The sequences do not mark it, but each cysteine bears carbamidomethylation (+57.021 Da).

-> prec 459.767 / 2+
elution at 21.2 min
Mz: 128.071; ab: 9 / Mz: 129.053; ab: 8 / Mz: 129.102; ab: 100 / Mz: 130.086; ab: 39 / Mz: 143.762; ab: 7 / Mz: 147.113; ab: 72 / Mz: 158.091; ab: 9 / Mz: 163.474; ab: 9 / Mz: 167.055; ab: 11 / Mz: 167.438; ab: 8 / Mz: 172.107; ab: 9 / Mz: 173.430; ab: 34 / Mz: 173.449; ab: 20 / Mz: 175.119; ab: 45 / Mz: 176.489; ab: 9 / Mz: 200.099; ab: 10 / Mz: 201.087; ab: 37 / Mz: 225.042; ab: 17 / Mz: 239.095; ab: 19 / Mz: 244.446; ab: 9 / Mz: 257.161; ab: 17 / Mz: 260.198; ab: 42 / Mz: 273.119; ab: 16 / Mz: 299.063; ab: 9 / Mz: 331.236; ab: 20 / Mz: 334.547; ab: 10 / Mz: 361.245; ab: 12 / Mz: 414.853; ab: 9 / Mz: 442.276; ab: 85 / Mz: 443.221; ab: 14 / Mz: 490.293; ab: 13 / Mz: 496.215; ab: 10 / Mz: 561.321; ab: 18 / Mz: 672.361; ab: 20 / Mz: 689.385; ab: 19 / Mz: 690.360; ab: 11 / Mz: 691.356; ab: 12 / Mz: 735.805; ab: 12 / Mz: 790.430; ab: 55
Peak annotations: y1 (147.113), y2 (260.198), y3 (361.245), y4 (490.293), y5 (561.321), y6 (689.385), y7 (790.430), y1-H2O (129.102), y1-NH3 (130.086), y6-NH3 (672.361)
Possible peptides:
1. KTQAETIK: 0.99
Explained intensity: 44% | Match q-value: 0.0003 | Protein: RAB6-interacting golgin (Gorab, Q8BRM2) | Order taken from the database: none

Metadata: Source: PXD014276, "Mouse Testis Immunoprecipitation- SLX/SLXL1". Taxon: Mus musculus. Conditions of this sample: material: testis lysate; treatment: SLX/SLXL1 antibody immunoprecipitation. Protein cleavage by trypsin. Peptide fragmentation: HCD.